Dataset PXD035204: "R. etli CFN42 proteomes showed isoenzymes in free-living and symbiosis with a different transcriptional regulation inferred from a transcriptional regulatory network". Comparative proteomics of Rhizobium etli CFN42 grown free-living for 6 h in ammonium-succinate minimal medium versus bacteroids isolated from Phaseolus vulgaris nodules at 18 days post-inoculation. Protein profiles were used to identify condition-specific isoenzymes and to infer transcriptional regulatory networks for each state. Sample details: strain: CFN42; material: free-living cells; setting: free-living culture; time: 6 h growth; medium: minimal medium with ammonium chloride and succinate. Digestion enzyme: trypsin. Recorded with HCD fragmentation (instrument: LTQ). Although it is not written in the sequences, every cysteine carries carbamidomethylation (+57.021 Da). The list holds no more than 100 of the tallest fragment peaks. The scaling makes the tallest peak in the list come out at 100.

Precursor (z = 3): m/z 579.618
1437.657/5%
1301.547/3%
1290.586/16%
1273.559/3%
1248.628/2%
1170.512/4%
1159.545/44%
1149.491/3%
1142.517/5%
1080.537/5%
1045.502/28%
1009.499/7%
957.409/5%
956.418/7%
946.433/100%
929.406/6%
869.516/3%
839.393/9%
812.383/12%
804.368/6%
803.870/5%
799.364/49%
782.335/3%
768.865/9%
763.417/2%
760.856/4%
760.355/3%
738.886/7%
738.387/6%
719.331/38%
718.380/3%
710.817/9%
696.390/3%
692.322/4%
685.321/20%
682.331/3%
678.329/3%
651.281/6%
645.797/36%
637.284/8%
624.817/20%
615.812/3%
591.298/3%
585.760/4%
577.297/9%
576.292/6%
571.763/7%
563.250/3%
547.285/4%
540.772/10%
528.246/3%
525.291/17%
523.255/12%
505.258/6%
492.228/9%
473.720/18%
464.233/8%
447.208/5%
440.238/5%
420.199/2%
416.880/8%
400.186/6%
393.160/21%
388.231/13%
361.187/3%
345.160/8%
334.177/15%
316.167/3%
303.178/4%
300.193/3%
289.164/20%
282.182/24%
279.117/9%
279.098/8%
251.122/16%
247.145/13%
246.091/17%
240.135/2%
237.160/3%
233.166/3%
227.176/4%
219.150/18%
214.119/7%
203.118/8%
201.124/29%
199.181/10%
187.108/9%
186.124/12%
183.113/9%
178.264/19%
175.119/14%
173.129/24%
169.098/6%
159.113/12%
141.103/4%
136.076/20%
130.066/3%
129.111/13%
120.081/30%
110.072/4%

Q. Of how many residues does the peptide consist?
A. 14 residues long.

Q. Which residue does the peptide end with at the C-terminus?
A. R, arginine.

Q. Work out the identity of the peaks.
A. y_1 +R at 175.12, y_2 +N at 289.16, y_3 +V at 388.23, y_4 +H at 525.29, y_5 +C at 685.32, y_6 +N at 799.36, y_6++ at 400.19, y_7 +F at 946.43, y_7++ at 473.72, y_8 +V at 1045.50, y_8++ at 523.26, y_9 +N at 1159.55, y_10 +M at 1290.59, y_10++ at 645.80, y_11 +F at 1437.66, y_11++ at 719.33, y_12++ +V at 768.87, y_13++ +S at 812.38, b_2 +IS at 201.12, b_3 +V at 300.19, y_6-NH3 at 782.34, y_7-NH3 at 929.41, y_9-NH3 at 1142.52, y_9-NH3++ at 571.76, y_10-NH3 at 1273.56, y_10-NH3++ at 637.28, y_11-NH3++ at 710.82, y_12-NH3++ at 760.36, y_13-NH3++ at 803.87, b_2-H2O at 183.11, b_3-H2O at 282.18, a_2 at 173.13, SV-CO internal at 159.11, SV-H2O internal at 169.10, NV-CO internal at 186.12, SV internal at 187.11, NV internal at 214.12, VF-CO internal at 219.15, MN internal at 246.09, VF internal at 247.15, FM-CO internal at 251.12, FM internal at 279.12, SVF-H2O internal at 316.17, SVF internal at 334.18, MNV internal at 345.16, NVF internal at 361.19, FMN internal at 393.16, VFMN internal at 492.23, H immonium at 110.07, F immonium at 120.08, y_12-NH3++ iso1 at 760.86, y_13-NH3++ iso1 at 804.37

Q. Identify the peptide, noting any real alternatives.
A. {"ISVFMNVFNCHVNR": "99%"}
Likely interfering peptide: IIYDVGGAYDPAAGIFDHHQR (4+, m/z 579.54): b_2 at 227.18, y_2 at 303.18, y_3 at 440.24, y_4 at 577.30, y_5 at 692.32, b_7 at 718.38, y_6 at 839.39, y_8 at 1009.50, y_9 at 1080.54, y_11 at 1248.63